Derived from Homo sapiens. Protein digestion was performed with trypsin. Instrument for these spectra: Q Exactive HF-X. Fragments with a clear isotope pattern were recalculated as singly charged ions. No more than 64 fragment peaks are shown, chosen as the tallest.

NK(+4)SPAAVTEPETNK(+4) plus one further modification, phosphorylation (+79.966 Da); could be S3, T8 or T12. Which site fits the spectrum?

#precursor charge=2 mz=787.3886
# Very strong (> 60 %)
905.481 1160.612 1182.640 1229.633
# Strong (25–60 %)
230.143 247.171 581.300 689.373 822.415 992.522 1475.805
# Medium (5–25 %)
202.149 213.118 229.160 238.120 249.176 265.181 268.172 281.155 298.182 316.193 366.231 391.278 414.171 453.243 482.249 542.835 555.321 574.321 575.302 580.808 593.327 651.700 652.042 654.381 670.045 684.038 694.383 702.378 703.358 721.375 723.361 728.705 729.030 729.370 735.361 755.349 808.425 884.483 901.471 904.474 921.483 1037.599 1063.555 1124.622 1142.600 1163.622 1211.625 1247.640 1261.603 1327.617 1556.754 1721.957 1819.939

Modification at S3 explains y7+ at 822.415, y9+ at 992.522 and y11+ at 1160.612; modification at T8 does not. It is S3, and not T12, that fits y7+ at 822.415, y9+ at 992.522 and y11+ at 1160.612. The site turns out to be S3: NK(+4)S(ph)PAAVTEPETNK(+4).

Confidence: 99%
Peaks accounted for: y2+ at 265.181; y3+ at 366.231; y6+ at 721.375; y7+ at 822.415; y8+ at 921.483; y9+ at 992.522; y10+ at 1063.555; y11+ at 1160.612; y11++ at 580.808; y12+ at 1327.617; b2+ at 247.171; b3+ at 414.171; y5-H2O+ at 574.321; y5-NH3+ at 575.302; y6-H2O+ at 703.358; y11-H2O+ at 1142.600; y12-H3PO4+ at 1229.633; b2-H2O+ at 229.160; b2-NH3+ at 230.143; b3-H3PO4+ at 316.193; b6-H3PO4+ at 555.321; b7-H3PO4+ at 654.381; b9-H3PO4+ at 884.483; b12-H3PO4+ at 1211.625